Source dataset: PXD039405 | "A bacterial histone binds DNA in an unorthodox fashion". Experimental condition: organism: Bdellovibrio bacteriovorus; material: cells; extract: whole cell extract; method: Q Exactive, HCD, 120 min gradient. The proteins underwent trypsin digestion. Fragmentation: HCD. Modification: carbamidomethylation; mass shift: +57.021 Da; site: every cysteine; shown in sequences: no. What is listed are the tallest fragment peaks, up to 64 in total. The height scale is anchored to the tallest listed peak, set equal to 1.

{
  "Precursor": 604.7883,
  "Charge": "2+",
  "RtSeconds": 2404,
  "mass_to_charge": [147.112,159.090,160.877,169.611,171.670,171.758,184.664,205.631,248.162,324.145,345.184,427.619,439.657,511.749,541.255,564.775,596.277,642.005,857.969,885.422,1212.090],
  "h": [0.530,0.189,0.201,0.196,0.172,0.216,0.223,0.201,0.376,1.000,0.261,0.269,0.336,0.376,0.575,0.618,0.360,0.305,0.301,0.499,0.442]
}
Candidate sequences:
  WHIHEEETK	98%
PTMs: none | Molecular formula: C54H77N15O17 | Calculated mass: 1207.5622 Da | Precursor error: -0.1 ppm | Backbone bonds with an ion: 4 of 8 | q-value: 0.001 | Organism: Bdellovibrio bacteriovorus | Order not shown by the fragments: I3-E7
Peak annotations: 147.11 (y1), 159.09 (imm. W), 248.16 (y2), 324.15 (b2), 511.75 (y8++), 596.28 (precursor-NH3++), 885.42 (y7)